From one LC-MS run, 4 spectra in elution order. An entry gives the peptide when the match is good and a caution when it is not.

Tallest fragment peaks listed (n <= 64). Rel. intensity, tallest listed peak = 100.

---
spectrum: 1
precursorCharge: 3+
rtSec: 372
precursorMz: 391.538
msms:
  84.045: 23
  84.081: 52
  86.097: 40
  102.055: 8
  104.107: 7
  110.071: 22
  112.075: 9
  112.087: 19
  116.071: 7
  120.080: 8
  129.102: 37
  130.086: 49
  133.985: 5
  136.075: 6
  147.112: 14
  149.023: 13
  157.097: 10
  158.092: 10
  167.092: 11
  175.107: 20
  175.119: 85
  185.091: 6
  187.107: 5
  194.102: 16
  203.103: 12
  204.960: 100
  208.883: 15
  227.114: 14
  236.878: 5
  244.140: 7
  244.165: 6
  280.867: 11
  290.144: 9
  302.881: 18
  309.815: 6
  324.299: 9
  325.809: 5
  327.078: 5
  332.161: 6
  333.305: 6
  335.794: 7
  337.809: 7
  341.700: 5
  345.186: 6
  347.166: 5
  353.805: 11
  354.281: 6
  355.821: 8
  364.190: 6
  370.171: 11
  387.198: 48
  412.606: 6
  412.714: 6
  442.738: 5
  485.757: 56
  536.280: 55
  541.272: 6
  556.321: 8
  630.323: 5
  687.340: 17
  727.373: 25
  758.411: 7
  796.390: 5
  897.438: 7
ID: TTPSPGRQNSK (prob. 0.85)
Theoretical neutral mass: 1171.5945 Da | Explained intensity: 33%
Peak labels: 147.112 [y1 +K], 345.186 [y6++], 485.757 [y9++ +PSP], 536.280 [y10++ +T], 203.103 [b2 +TT], 129.102 [y1-H2O], 130.086 [y1-NH3], 185.091 [b2-H2O], 175.107 [a2], 84.045 [imm(Q-NH3)], 84.081 [imm(K-NH3)], 112.087 [imm(R-NH3)]

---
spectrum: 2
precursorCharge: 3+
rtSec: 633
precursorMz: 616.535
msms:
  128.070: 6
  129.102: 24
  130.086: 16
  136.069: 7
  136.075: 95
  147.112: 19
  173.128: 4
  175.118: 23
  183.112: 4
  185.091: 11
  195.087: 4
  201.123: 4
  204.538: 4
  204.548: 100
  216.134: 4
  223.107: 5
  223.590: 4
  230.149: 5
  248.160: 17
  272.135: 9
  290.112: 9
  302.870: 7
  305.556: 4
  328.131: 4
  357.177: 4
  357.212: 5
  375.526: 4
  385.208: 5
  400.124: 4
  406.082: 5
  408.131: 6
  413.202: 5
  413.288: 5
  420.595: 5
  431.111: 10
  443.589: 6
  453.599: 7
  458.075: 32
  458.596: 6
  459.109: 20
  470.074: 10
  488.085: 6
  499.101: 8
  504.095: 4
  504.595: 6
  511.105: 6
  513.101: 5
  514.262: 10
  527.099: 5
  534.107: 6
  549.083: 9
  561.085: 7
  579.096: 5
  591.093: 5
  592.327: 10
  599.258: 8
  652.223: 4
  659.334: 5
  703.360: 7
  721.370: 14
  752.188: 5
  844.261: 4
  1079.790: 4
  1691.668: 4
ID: no reliable match

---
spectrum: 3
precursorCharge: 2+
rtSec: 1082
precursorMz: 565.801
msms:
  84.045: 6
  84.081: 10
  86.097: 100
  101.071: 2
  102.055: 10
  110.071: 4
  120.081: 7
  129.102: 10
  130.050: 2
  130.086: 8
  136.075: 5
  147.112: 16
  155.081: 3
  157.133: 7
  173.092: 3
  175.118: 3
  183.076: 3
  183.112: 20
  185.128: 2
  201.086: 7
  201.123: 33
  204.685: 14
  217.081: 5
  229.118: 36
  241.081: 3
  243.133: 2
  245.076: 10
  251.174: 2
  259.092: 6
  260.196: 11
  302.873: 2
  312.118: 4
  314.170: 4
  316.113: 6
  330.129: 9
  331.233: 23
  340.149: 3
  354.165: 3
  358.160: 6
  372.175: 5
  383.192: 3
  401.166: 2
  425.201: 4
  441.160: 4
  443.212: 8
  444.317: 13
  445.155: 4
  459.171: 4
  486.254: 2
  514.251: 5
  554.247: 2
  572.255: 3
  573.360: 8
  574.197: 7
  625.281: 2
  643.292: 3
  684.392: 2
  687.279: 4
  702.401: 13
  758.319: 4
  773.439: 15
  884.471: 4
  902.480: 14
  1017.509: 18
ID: EELAEAEVIK (prob. 0.95)
Theoretical neutral mass: 1129.5867 Da | Explained intensity: 41% | From protein: Integrator complex subunit 13 (IntS13, Q8QZV7)
Peak labels: 147.112 [y1 +K], 260.196 [y2 +I], 259.092 [b2 +EE], 372.175 [b3 +L], 443.212 [b4 +A], 572.255 [b5 +E], 643.292 [b6 +A], 129.102 [y1-H2O], 130.086 [y1-NH3], 241.081 [b2-H2O], 354.165 [b3-H2O], 425.201 [b4-H2O], 554.247 [b5-H2O], 625.281 [b6-H2O], 102.055 [a1], 312.118 [internal-EAE-H2O], 314.170 [internal-ELA], 330.129 [internal-EAE], 401.166 [internal-AEAE], 84.045 [imm(E-H2O)], 84.081 [imm(K-NH3)], 86.097 [imm(L/I)]

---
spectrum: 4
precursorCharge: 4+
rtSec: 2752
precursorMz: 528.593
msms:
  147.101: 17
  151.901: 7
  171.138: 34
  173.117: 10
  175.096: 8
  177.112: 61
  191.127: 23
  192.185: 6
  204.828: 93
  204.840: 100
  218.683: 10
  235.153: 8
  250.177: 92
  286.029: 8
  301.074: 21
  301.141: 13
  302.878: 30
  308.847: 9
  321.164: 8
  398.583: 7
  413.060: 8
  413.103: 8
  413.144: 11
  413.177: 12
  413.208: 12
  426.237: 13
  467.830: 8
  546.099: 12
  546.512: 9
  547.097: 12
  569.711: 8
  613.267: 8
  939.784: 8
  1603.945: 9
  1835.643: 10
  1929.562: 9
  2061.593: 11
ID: no reliable match

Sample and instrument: Derived from Mus musculus. Co-immunoprecipitation proteomics from mouse hearts to examine interaction partners of BCKDH complex component DBT and of MCCA in wild type versus mitolnc-deficient mice. Specific antibody pull-downs are compared with IgG control pull-downs, with three biological replicates per group, each analysed as several runs. Recorded for this sample: treatment: anti-MCCA antibody pull-down. Enzyme: trypsin. MS/MS on Q Exactive, fragmentation by HCD.